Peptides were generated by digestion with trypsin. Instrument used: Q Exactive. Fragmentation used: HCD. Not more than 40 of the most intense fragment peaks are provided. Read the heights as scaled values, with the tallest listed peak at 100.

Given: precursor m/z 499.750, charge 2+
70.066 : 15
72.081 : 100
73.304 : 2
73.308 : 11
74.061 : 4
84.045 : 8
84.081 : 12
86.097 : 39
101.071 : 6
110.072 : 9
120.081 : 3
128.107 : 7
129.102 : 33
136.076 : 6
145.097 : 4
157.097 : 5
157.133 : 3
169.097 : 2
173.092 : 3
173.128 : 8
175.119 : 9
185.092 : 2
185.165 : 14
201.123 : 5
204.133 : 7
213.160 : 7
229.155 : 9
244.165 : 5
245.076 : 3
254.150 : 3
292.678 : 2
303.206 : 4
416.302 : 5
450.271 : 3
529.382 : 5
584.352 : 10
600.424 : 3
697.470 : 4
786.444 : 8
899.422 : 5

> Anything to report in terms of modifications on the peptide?
Negative.

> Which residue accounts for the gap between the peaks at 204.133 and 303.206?
The spacing of 99.073 matches valine (V), whose residue mass is 99.068.

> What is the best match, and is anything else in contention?
VGDNYFVGK [99%]

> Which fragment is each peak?
204.133 y2; 303.206 y3; 450.271 y4; 899.422 y8; 157.097 b2; 129.102 a2; 72.081 immonium V; 84.081 immonium K-NH3; 120.081 immonium F; 136.076 immonium Y

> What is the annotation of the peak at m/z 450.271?
Ion: y4. m/z: 450.271. Corresponds to the last 4 residues (FVGK), charge 1+.

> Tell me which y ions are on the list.
y2, y3, y4 and y8.

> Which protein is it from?
Chitin-binding type-2 domain-containing protein (NEMVEDRAFT_v1g210732, A7SDU4), residues 237 to 245.